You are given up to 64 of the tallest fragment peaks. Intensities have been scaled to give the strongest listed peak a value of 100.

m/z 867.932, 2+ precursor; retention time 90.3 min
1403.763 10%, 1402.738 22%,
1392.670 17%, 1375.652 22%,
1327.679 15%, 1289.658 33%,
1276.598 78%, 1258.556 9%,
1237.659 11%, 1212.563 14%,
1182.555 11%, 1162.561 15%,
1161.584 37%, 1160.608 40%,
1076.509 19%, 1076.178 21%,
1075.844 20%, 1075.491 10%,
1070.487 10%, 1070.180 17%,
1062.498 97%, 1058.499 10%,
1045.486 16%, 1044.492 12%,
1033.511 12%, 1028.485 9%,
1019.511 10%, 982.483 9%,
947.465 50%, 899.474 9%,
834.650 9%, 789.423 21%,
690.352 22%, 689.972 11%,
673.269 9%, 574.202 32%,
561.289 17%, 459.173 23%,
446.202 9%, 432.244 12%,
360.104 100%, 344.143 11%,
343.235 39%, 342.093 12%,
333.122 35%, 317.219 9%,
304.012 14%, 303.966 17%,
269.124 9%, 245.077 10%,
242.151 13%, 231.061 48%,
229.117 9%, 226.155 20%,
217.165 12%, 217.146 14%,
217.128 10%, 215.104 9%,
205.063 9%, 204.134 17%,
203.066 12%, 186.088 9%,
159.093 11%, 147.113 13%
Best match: M[Oxidation]GQLEGWQVFAEPKV
Conf.: 90%
Elemental formula: C79H119N19O23S | Calculated mass: 1733.8447 Da | Taxon: Bos taurus | Precursor neutral mass: 1733.849 Da | Stretches of unproven order: M1-G2, G6-V9, F10-E12, P13-V15
Peaks accounted for: 159.093 -> Imm-W, 205.063 -> b2, 269.124 -> b3-CH4SO, 333.122 -> b3, 343.235 -> y3, 446.202 -> b4, 1045.486 -> b9, 1160.608 -> y10, 1289.658 -> y11, 1402.738 -> y12

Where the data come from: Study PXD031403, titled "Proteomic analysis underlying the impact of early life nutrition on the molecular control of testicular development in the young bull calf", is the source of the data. Taxon: Bos taurus. Sample conditions: material: testes parenchyma. The sample was digested using trypsin. Fragmentation: HCD; instrument: Q Exactive.